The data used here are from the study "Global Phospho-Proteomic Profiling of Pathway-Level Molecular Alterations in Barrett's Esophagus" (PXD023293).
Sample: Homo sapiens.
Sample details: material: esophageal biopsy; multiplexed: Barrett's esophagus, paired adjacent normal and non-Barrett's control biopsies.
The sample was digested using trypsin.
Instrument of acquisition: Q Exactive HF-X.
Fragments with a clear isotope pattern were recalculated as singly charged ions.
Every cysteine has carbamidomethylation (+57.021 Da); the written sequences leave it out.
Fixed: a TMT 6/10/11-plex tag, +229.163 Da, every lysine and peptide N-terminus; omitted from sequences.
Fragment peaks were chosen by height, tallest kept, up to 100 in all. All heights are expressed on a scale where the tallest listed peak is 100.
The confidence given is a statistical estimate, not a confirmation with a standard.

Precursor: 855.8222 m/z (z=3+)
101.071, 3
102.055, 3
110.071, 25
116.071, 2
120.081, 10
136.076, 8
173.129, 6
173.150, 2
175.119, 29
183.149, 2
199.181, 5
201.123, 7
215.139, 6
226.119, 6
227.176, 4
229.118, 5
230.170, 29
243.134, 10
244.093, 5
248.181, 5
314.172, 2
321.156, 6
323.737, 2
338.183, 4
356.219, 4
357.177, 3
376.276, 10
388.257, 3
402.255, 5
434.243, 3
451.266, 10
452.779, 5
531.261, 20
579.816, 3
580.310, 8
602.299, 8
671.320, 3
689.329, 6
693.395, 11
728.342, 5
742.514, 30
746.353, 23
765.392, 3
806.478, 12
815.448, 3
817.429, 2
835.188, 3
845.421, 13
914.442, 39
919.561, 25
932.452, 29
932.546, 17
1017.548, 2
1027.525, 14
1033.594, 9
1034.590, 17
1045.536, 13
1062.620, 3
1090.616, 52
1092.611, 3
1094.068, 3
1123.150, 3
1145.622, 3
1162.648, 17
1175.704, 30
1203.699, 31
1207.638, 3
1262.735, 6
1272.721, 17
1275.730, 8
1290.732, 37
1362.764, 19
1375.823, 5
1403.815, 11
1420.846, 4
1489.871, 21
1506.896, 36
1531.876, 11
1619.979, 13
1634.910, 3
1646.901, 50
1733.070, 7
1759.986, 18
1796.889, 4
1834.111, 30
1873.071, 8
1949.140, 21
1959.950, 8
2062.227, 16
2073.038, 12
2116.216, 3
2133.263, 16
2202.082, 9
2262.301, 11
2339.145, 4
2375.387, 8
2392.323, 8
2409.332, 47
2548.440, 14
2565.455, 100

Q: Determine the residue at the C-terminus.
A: Arginine, R.

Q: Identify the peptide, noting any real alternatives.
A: SKEETGISLQDLLLEIYR (confidence 0.99)

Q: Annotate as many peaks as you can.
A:
101.071  imm Q
102.055  imm E
136.076  imm Y
175.119  y1
230.170  whole tag
321.156  y2-NH3
338.183  y2
356.219  internal LLE
357.177  internal LQD
402.255  b3(2+)
434.243  y3-NH3
451.266  y3
580.310  y4
693.395  y5
806.478  y6
815.448  b11-NH3(2+)
919.561  y7
932.546  b4
1033.594  b5
1034.590  y8
1062.620  a6
1090.616  b6
1145.622  y9-NH3
1162.648  y9
1175.704  a7
1203.699  b7
1262.735  a8
1272.721  b8-H2O
1275.730  y10
1290.732  b8
1362.764  y11
1375.823  a9
1403.815  b9
1531.876  b10
1646.901  b11
1759.986  b12
1873.071  b13
2565.455  precursor

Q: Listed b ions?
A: b3, b4, b5, b6, b7, b8, b9, b10, b11, b12 and b13.

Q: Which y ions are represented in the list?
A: y1, y2, y3, y4, y5, y6, y7, y8, y9, y10 and y11.

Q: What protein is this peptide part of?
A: Serine-protein kinase ATM (ATM, Q13315), residues 1993 to 2010.

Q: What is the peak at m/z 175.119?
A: That peak, m/z 175.119, is y1: the last residue (R), charge 1+.